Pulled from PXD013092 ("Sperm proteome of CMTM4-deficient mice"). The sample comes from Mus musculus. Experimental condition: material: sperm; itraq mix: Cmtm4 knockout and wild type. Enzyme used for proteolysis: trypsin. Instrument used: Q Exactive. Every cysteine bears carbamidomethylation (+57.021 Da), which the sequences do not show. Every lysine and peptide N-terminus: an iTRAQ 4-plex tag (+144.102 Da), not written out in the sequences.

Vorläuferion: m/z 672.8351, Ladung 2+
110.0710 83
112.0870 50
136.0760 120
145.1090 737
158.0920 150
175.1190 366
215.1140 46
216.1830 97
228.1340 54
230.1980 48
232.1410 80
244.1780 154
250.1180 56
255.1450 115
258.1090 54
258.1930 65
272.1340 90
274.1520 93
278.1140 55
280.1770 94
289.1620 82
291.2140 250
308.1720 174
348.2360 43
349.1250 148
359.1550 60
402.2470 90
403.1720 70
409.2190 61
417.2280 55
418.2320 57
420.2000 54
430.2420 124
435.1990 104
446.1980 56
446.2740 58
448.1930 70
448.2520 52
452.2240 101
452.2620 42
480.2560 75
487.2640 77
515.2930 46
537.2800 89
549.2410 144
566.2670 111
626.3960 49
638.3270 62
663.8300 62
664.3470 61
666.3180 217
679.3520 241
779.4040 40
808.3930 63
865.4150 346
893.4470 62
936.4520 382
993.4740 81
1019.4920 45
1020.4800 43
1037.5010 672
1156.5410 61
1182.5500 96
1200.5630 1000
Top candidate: YTAGEINYGGR (firm, 99%)
PTMs: only the fixed ones
Elemental formula: C56[13C]3H89N16[15N]O19
Calculated monoisotopic mass: 1343.6592 Da
Mass error: -2.6 ppm
Neutral mass: 1343.656 Da
Residues whose order the peaks leave open: none
Assigned peaks:
- immonium R-NH3, 112.0870
- immonium Y, 136.0760
- tag ion, 145.1090
- y1-NH3+, 158.0920
- y1+, 175.1190
- y2-NH3+, 215.1140
- internal IN, 228.1340
- y2+, 232.1410
- internal NY-CO, 250.1180
- internal AGE, 258.1090
- y3-NH3+, 272.1340
- internal NY, 278.1140
- a1+, 280.1770
- y3+, 289.1620
- b1+, 308.1720
- internal TAGE, 359.1550
- b2+, 409.2190
- y4-NH3+, 435.1990
- y4+, 452.2240
- a3+, 452.2620
- b3+, 480.2560
- b4+, 537.2800
- y5-NH3+, 549.2410
- y5+, 566.2670
- a5+, 638.3270
- precursor-H2O++, 663.8300
- b5+, 666.3180
- y6+, 679.3520
- b6+, 779.4040
- y7+, 808.3930
- y8+, 865.4150
- b7+, 893.4470
- y9+, 936.4520
- y10-H2O+, 1019.4920
- y10-NH3+, 1020.4800
- y10+, 1037.5010